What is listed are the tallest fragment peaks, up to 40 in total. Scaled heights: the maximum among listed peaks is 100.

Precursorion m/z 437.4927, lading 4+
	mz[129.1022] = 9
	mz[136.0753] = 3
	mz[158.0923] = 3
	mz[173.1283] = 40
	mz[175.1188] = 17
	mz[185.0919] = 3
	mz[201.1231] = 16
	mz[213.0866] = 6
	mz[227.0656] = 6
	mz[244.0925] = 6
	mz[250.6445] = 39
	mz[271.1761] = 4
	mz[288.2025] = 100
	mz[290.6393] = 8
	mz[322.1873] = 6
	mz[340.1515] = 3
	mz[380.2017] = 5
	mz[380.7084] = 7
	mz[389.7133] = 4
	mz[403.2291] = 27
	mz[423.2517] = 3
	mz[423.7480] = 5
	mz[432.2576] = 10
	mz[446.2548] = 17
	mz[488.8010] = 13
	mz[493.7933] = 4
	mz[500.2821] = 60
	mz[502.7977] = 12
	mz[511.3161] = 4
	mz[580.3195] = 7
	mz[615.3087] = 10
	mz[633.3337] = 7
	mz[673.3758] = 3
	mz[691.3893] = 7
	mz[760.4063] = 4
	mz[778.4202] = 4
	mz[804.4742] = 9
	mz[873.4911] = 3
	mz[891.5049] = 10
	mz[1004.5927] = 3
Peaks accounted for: 175.1188 -> y1 +R; 288.2025 -> y2 +L; 403.2291 -> y3 +D; 500.2821 -> y4 +P; 250.6445 -> y4 2+; 615.3087 -> y5 +D; 201.1231 -> b2 +TV; 580.3195 -> b4 +K[GG]H; 778.4202 -> b6 +PT; 389.7133 -> b6 2+; 891.5049 -> b7 +L; 446.2548 -> b7 2+; 1004.5927 -> b8 +L; 502.7977 -> b8 2+; 158.0923 -> y1-NH3; 271.1761 -> y2-NH3; 760.4063 -> b6-H2O; 380.7084 -> b6-H2O 2+; 873.4911 -> b7-H2O; 493.7933 -> b8-H2O 2+; 173.1283 -> a2; 185.0919 -> internal DP-CO; 213.0866 -> internal DP; 244.0925 -> internal QD; 380.2017 -> internal K[GG]H
Likeliest peptide: TVK[GG]HPTLLQDPDLR - 0.99
PTMs: a diglycine remnant of ubiquitin on K3; Monoisotopic mass: 1745.9424 Da; Mass error: -0.4 ppm; Bonds covered: 10 of 13; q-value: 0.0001; Protein match: Sorting nexin-2 (Snx2, Q9CWK8); Taxon: Mus musculus; Neutral mass: 1745.942 Da; Order not fixed by the main ion series: T1-V2, K3-H4, P5-T6

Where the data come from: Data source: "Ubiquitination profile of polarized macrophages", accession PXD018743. The biological material was derived from Mus musculus. Protease for the digest: trypsin. Instrument and fragmentation method: Q Exactive, HCD.